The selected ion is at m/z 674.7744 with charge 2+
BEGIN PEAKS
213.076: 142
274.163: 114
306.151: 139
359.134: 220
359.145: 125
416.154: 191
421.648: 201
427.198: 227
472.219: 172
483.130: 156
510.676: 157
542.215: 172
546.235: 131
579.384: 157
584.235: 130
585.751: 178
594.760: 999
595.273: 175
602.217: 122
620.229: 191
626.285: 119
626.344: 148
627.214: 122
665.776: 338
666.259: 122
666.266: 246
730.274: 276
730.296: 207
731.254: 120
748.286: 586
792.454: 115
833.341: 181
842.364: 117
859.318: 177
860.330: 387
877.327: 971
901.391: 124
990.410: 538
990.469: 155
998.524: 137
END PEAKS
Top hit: C(+57.02)PTLEQY(+79.97)AMR [99%]
PTMs: carbamidomethylation on C1 and phosphorylation on Y7; Formula: C53H86N15O20PS2; Share of listed intensity explained: 52%; Bonds covered: 6 of 9; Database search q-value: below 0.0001; Protein: T-complex protein 1 subunit epsilon (CCT5, P48643); Residues: 440-449; Measured neutral mass: 1347.534 Da; Residues whose order the peaks leave open: Y7-R10
Matched peaks: 620.229: y4 | 748.286: y5 +Q | 877.327: y6 +E | 990.410: y7 +L | 546.235: y8(2+) +T | 594.760: y9(2+) +P | 359.134: b3 +C(+57.02)PT | 472.219: b4 +L | 602.217: y4-18 | 731.254: y5-17 | 859.318: y6-18 | 585.751: y9-18(2+) | 665.776: precursor-18(2+) | 666.259: precursor-17(2+)

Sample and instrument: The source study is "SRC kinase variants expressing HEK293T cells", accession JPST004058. The analysed material came from Homo sapiens. Sample details: strain: HEK293T; material: cell lysate; extract: TiO2 phosphopeptide enrichment. Enzyme used for proteolysis: trypsin.